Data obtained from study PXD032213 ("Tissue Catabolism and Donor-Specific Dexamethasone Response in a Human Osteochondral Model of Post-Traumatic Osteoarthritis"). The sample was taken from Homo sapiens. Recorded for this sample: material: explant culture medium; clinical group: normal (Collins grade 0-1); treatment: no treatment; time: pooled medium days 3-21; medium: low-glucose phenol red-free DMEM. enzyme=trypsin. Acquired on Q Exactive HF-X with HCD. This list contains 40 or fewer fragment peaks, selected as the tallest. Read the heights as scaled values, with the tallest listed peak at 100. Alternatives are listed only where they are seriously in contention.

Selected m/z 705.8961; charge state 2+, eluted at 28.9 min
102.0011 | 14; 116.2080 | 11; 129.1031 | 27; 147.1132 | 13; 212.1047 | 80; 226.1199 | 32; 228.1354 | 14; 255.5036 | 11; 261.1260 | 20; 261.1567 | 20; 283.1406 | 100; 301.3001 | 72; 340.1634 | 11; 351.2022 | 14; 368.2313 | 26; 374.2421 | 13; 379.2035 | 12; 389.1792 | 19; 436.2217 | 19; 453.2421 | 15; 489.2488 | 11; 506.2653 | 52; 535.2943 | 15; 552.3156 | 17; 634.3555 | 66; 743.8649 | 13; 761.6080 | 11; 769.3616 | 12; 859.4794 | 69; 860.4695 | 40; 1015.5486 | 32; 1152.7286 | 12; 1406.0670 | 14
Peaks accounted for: 283.1406: b3, 212.1047: b2, 859.4794: y7, 634.3555: y5, 226.1199: internal PQ, 1015.5486: y9, 129.1031: y1-H2O, 261.1567: y2, 261.1260: internal PY, 436.2217: b5-NH3, 552.3156: b6, 453.2421: b5, 535.2943: b6-NH3, 228.1354: internal LN, 374.2421: y3, 147.1132: y1, 379.2035: b4-NH3
Peptide call: PNAIGVPQPYLNK 99%
Modified residues: none | Monoisotopic mass: 1409.7667 Da | Precursor error: +7.8 ppm | Matched intensity: 62% | Cleavages seen: 9 of 12 | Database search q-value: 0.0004 | Protein match: Cartilage intermediate layer protein 1 (CILP, O75339) | Precursor neutral mass: 1409.778 Da | Termini: one end was not made by the enzyme | Stretches of unproven order: P1-N2, P7-Q8, P9-Y10